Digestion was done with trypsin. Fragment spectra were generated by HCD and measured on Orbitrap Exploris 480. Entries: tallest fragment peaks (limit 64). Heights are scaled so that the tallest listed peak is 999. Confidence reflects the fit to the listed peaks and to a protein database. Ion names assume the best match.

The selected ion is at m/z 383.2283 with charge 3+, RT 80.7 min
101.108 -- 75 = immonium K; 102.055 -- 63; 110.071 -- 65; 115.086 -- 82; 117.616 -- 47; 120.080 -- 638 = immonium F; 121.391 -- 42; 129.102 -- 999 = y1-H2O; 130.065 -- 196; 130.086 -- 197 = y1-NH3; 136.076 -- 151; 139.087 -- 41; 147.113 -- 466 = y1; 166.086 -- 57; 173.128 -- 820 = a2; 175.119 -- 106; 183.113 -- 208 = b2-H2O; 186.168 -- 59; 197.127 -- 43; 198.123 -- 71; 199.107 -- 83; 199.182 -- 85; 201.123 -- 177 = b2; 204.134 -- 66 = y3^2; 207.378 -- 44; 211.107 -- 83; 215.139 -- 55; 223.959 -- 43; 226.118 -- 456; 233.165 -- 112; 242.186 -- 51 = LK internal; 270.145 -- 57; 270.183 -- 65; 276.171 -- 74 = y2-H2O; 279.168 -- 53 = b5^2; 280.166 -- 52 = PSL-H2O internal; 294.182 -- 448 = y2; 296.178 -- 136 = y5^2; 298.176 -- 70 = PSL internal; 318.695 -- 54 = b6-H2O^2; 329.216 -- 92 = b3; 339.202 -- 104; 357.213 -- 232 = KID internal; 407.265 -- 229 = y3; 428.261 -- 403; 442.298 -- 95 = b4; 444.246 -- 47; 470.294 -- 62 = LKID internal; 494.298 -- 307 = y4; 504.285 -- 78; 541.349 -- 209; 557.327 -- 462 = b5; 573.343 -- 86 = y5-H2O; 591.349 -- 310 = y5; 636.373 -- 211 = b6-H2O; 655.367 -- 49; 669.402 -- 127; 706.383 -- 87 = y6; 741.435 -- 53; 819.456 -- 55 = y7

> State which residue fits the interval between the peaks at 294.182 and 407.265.
A residue mass of 113.084, that of leucine or isoleucine (L/I), matches the observed gap of 113.083.

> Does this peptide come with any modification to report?
No, nothing to report.

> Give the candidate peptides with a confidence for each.
SLKIDPSLFK (confidence 99%)

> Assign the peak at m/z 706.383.
That peak, m/z 706.383, is y6: the last 6 residues (DPSLFK), charge 1+.

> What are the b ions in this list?
b2, b3, b4 and b5.